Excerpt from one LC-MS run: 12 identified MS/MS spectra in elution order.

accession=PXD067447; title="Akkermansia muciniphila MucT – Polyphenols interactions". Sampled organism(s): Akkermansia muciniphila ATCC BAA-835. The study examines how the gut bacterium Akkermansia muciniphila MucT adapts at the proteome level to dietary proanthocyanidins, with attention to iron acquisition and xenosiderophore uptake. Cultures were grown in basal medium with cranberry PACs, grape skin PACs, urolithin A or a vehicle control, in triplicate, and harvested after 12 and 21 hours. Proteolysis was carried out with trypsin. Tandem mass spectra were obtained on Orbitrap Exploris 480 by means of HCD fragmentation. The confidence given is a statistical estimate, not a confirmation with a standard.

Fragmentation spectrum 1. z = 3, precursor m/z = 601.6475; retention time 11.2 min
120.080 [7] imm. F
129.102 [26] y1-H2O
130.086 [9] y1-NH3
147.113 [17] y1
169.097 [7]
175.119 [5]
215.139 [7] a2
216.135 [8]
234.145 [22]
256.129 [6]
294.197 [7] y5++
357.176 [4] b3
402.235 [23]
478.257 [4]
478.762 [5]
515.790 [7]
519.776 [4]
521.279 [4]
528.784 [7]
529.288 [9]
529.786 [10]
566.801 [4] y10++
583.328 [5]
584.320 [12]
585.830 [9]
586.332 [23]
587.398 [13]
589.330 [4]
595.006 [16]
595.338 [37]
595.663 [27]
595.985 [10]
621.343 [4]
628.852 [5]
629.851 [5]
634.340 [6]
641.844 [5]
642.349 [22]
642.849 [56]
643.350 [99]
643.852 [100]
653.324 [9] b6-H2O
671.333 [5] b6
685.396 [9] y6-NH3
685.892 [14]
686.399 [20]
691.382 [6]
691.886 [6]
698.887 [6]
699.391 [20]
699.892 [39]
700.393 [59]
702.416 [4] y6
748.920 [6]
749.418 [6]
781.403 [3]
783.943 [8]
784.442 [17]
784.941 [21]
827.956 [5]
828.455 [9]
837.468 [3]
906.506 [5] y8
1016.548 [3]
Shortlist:
1. ELNKDAPEGFDPSKKK, 90%
Chemical formula: C79H127N21O27
Backbone bonds with an ion: 6 of 15
Observed mass: 1801.921 Da

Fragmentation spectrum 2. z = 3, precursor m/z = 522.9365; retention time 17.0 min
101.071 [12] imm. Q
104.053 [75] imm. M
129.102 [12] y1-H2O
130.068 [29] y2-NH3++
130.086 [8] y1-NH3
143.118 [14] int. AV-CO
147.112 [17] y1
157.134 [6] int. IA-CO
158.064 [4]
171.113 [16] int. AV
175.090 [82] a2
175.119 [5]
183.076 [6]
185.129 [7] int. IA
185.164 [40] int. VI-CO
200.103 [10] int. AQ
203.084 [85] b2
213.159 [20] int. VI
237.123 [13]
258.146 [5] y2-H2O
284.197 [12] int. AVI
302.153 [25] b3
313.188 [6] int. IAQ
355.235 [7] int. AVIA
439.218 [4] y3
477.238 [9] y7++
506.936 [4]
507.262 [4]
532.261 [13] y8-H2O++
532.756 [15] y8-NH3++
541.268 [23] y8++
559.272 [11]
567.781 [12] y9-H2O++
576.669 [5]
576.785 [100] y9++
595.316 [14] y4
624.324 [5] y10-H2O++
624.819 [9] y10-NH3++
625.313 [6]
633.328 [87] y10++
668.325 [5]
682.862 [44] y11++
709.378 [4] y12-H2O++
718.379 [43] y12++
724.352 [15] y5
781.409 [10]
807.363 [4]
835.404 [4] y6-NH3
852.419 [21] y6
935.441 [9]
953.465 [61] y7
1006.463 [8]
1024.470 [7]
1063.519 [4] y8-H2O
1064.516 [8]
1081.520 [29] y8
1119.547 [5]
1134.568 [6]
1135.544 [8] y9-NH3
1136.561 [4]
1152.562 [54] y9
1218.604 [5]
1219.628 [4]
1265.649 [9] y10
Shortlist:
1. MAVIAQTQERYEK, 99%
Chemical formula: C67H111N19O22S
Backbone bonds with an ion: 11 of 12
Observed mass: 1565.788 Da

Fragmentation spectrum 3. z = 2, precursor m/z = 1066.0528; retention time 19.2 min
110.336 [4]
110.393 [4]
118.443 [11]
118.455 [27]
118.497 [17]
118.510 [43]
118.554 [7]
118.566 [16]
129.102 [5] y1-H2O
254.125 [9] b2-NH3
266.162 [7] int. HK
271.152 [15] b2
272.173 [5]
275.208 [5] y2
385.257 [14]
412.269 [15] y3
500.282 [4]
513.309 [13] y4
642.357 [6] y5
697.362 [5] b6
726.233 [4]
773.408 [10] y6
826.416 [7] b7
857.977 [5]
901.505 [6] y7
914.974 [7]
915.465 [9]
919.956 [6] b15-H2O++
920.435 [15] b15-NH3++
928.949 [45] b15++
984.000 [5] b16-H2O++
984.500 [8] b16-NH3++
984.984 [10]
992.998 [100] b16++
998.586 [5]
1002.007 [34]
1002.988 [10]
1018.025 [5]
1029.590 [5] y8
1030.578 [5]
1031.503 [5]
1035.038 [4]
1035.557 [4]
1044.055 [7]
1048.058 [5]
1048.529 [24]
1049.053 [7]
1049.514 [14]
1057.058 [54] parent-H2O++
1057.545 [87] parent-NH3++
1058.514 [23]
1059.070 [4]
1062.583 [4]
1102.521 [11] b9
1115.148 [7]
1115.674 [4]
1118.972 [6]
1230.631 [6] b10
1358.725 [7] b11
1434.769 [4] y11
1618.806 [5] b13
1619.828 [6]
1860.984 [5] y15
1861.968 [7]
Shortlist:
1. NRPSLEEFEKKMETHKK, 99%
Chemical formula: C92H151N27O29S
Backbone bonds with an ion: 11 of 16
Observed mass: 2130.091 Da

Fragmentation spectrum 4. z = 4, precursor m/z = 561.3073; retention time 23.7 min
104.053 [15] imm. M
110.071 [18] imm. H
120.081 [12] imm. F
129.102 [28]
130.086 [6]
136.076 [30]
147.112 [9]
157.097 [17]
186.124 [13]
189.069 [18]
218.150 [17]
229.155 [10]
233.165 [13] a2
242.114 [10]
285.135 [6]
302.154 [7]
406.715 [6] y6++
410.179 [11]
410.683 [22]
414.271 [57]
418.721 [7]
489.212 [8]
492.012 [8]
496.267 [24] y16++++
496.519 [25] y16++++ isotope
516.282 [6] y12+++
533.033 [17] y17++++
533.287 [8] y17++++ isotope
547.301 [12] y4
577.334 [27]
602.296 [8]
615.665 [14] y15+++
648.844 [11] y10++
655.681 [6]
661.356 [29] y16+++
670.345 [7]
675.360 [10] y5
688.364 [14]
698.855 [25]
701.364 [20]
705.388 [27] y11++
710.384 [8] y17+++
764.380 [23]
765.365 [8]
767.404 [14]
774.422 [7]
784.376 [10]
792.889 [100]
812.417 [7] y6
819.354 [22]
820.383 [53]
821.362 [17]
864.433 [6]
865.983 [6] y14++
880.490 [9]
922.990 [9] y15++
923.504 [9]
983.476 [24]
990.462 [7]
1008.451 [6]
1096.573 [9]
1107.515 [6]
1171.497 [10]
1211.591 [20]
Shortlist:
1. IFHNALHINKLEHQLQMR, 99%
Chemical formula: C100H160N32O25S
Backbone bonds with an ion: 10 of 17
Observed mass: 2241.200 Da
Another precursor seems to contribute: VGMGKDLYDQYPVAK [z=3] - y1 (147.11); b2 (157.10); y2 (218.15); y4 (414.27); y5 (577.33); b7 (701.36); b8 (864.43); y8 (983.48); y9 (1096.57); b10 (1107.52); y10 (1211.59)

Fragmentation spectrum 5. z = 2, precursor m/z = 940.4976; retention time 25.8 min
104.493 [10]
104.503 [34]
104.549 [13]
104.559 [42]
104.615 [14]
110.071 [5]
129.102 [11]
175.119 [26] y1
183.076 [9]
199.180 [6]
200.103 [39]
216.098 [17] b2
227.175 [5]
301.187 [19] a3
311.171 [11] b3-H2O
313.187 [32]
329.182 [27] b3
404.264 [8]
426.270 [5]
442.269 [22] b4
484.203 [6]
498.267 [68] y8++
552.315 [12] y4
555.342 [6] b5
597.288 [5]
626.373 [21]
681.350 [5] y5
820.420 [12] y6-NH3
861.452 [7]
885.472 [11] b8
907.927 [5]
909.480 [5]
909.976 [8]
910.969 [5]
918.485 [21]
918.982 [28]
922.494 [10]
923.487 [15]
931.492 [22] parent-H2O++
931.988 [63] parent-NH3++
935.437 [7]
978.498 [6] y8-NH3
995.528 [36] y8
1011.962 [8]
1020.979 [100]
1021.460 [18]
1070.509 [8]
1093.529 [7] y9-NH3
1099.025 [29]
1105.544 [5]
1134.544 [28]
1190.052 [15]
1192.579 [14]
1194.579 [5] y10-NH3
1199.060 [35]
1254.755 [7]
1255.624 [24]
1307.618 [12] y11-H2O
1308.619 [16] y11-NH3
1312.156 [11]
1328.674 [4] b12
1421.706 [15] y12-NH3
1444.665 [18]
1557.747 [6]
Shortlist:
1. NTLILNTDGTREIYTR, 99%
Chemical formula: C80H134N24O28
Backbone bonds with an ion: 8 of 15
Observed mass: 1878.981 Da
Another precursor seems to contribute: AQLIEAGVPEEQIHDSGLDTAEDTKR [z=3] - b2 (200.10); b3 (313.19); y3 (404.26); b4 (426.27); y8 (935.44); y10 (1105.54); y11 (1192.58); y13 (1444.67); y14 (1557.75)

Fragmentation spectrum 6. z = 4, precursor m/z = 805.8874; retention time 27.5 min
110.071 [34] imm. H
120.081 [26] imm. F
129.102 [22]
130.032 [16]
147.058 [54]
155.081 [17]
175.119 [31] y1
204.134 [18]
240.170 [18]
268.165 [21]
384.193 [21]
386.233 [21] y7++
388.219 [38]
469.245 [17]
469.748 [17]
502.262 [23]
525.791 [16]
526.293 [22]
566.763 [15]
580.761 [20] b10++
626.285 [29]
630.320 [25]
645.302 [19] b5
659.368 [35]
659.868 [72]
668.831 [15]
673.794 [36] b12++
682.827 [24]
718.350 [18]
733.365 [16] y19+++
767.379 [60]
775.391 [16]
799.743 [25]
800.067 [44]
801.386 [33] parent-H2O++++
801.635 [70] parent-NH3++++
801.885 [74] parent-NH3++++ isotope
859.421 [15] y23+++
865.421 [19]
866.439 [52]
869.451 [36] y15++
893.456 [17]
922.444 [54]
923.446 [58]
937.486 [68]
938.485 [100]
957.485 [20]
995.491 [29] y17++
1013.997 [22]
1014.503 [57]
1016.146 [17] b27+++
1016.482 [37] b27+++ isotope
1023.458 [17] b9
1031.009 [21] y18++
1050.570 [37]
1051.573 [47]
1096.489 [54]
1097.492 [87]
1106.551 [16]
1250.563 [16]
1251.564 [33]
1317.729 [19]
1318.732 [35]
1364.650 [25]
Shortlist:
1. IREMDSFSGHADHGELLEYFDRTGGPKR, 90%
Chemical formula: C139H210N42O45S
Backbone bonds with an ion: 8 of 27
Observed mass: 3219.520 Da

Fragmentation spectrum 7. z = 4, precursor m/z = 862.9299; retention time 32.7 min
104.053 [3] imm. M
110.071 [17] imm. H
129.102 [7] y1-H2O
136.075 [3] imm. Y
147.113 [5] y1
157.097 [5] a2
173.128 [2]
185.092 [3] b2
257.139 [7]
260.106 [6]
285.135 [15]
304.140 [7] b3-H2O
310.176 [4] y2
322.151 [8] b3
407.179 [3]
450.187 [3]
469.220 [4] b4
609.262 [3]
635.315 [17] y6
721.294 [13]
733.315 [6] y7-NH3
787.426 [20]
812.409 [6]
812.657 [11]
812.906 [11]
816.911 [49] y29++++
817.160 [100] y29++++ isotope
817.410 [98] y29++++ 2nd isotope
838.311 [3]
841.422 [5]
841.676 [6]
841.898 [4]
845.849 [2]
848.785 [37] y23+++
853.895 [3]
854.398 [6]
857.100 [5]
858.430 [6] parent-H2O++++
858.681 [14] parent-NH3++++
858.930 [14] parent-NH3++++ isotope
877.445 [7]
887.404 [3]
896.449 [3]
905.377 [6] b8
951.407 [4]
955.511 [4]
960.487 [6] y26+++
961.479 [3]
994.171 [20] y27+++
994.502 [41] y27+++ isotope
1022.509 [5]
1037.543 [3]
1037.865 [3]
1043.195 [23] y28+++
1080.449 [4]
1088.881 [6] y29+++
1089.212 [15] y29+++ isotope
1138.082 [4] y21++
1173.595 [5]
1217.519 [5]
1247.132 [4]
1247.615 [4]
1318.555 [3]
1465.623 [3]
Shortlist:
1. SPHFTGYDLRPELTPTRVNVSSMLDGPGNYK, 90%
Chemical formula: C152H234N42O48S
Backbone bonds with an ion: 9 of 30
Observed mass: 3447.690 Da

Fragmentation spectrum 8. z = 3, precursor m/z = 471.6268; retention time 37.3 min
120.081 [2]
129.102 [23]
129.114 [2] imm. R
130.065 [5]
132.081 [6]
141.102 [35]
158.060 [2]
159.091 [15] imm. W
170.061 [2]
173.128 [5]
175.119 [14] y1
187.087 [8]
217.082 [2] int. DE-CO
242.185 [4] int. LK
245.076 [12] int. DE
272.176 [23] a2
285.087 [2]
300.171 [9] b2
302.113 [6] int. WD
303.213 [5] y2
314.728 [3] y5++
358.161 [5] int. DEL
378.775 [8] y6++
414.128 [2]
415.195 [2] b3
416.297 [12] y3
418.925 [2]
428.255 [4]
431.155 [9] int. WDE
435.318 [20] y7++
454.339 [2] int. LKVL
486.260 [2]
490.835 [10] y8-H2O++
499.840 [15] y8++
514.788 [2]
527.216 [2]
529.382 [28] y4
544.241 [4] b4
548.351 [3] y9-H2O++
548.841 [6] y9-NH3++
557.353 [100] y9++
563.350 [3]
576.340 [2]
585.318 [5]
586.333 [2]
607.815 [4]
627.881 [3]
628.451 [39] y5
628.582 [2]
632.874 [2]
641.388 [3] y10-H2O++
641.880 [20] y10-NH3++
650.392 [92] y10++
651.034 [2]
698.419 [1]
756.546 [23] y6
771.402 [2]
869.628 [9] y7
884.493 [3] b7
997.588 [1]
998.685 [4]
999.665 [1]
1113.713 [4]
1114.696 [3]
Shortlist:
1. LWDELKVLLKR, 99%
Chemical formula: C67H113N17O16
Backbone bonds with an ion: 10 of 10
Observed mass: 1411.859 Da

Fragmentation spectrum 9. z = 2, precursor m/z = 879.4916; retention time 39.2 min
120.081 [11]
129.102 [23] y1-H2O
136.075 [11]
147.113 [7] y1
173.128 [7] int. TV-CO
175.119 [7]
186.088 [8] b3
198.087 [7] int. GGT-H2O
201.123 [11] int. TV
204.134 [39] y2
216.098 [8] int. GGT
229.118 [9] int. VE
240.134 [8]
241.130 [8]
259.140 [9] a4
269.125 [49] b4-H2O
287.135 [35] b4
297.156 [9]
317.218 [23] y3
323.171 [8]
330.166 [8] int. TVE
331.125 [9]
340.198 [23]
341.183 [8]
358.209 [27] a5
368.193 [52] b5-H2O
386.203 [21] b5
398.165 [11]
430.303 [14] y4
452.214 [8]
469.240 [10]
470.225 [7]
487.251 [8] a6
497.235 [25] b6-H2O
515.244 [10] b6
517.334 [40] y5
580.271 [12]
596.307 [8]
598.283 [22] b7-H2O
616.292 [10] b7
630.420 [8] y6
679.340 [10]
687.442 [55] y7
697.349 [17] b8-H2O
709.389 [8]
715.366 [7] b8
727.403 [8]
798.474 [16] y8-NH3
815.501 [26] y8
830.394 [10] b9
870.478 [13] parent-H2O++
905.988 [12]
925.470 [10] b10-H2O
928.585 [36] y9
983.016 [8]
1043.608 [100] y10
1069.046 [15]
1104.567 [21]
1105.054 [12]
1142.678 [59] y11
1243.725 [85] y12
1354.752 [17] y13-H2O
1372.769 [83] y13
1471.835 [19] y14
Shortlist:
1. AGGTVETVDLQGLSLLGK, 90%
Chemical formula: C76H132N20O27
Backbone bonds with an ion: 15 of 17
Observed mass: 1756.969 Da

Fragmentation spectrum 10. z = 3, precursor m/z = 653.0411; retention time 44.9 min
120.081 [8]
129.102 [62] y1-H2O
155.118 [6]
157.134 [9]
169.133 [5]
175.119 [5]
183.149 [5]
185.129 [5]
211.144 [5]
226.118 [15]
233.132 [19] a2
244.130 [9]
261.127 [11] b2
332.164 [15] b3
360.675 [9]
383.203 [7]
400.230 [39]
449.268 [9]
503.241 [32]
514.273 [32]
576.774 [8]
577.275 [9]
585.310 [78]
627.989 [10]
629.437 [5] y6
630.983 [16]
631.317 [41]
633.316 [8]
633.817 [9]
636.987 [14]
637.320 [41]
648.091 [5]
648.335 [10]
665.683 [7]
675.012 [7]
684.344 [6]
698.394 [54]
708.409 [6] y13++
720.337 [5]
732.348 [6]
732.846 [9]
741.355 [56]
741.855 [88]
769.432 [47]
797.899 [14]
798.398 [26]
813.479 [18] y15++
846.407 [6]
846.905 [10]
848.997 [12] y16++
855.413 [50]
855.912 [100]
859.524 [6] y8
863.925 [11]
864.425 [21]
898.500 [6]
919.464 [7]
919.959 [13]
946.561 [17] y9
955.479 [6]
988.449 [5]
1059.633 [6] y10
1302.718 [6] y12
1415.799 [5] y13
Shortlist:
1. M(ox)IAPIIDQLSTELAGKIK, 90%
Chemical formula: C87H153N21O27S
Backbone bonds with an ion: 8 of 17
Observed mass: 1956.101 Da
Another precursor seems to contribute: ERYRDLGDFITDLDKAIANPAGR [z=4] - y1 (175.12); y4 (400.23); y5 (514.27); y6 (585.31); y7 (698.39); b5 (720.34); y8 (769.43)

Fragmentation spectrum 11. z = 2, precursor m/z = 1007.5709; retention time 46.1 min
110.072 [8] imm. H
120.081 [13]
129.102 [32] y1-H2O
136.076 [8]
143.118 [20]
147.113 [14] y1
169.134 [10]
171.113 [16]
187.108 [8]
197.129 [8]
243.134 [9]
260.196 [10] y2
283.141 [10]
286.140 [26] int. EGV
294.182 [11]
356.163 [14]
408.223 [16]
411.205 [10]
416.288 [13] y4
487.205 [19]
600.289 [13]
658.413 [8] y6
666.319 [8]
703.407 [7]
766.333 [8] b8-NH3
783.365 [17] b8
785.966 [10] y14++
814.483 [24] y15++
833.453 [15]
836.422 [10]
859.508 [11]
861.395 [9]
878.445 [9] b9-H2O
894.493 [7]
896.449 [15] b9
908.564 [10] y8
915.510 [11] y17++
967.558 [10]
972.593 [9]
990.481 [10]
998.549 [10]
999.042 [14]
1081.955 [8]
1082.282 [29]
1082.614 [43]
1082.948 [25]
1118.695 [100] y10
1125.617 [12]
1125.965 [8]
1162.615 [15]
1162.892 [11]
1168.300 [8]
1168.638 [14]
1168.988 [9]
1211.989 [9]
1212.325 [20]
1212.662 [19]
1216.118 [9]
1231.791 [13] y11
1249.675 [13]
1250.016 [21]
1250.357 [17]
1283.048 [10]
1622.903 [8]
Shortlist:
1. ALSDGPNQIPLHLLEGVLK, 99%
Chemical formula: C91H152N24O27
Backbone bonds with an ion: 10 of 18
Observed mass: 2013.127 Da

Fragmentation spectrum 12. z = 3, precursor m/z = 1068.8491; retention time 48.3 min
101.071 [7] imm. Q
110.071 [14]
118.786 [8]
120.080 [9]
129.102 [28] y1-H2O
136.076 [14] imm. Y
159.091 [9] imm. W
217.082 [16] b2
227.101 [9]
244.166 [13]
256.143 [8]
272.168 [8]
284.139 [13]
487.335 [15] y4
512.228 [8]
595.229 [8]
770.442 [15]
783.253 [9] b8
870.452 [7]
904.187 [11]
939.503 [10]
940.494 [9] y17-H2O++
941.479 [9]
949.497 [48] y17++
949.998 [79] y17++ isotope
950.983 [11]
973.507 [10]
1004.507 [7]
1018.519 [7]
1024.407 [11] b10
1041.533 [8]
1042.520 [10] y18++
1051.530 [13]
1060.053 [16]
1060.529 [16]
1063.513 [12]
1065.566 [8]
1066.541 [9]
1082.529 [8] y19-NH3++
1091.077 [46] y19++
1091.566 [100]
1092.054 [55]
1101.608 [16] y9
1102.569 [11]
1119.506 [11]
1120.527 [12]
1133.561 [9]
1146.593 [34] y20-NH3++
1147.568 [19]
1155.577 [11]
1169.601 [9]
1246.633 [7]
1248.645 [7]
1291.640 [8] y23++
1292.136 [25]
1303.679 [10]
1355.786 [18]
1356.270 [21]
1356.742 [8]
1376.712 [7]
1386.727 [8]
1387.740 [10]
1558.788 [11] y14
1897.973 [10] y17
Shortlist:
1. TDEGGYGCIQPWPELGDATLQEELDALRK, 90%
Chemical formula: C139H214N36O49S
Backbone bonds with an ion: 9 of 28
Observed mass: 3203.525 Da